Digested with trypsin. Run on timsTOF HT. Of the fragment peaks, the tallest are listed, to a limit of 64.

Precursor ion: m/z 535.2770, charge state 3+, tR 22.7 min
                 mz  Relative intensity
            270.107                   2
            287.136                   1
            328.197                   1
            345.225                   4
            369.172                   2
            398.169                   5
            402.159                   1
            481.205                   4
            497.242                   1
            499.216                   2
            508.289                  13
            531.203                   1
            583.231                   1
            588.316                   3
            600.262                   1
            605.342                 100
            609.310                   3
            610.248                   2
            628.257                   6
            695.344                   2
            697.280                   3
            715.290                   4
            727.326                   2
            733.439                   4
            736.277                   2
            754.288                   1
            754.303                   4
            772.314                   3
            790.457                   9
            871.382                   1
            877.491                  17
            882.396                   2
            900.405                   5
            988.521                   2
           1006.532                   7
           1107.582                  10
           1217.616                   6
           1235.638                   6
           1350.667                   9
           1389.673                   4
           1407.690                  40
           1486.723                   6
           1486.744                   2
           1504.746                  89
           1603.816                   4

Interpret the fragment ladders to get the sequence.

The precursor ion at m/z 535.2770 carries charge 3+, so its neutral mass is 1602.809 Da.

Reading the y ions from the C-terminus, with water plus a proton (19.018) as the start:
y? 345.225: +326.207 = an unassigned stretch
y? 508.289: +163.064 = Y
y? 605.342: +97.053 = P
y? 733.439: +128.097 = K
y? 790.457: +57.018 = G
y? 877.491: +87.034 = S
y? 1006.532: +129.041 = E
y? 1107.582: +101.050 = T
y? 1235.638: +128.056 = Q
y? 1350.667: +115.029 = D
y? 1407.690: +57.023 = G
y? 1504.746: +97.056 = P
Spacing between the final y ion and MH+: 99.07 = V

Series: b; read from: N-terminus; start: a proton (1.007):
b? 727.326: +726.319 = an unassigned stretch
b? 871.382: +144.056 = possibly G + S

These steps get as far as VPGDQTESGKPY<326.207>, leaving the gaps open.

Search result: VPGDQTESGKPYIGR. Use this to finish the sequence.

IGR accounts for the 326.207 gap (calc. 326.207).
The peptide's calculated mass is 1602.800 Da.

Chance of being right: 99%
Peak assignments: 270.107 -> internal-PGD | 328.197 -> y3-NH3+ | 345.225 -> y3+ | 398.169 -> internal-PGDQ | 499.216 -> internal-PGDQT | 508.289 -> y4+ | 588.316 -> y5-NH3+ | 605.342 -> y5+ | 628.257 -> internal-PGDQTE | 695.344 -> y13-H2O++ | 727.326 -> b7+ | 733.439 -> y6+ | 790.457 -> y7+ | 871.382 -> b9+ | 877.491 -> y8+ | 988.521 -> y9-H2O+ | 1006.532 -> y9+ | 1107.582 -> y10+ | 1235.638 -> y11+ | 1350.667 -> y12+ | 1389.673 -> y13-H2O+ | 1407.690 -> y13+ | 1486.723 -> y14-H2O+ | 1504.746 -> y14+ | 1603.816 -> prec+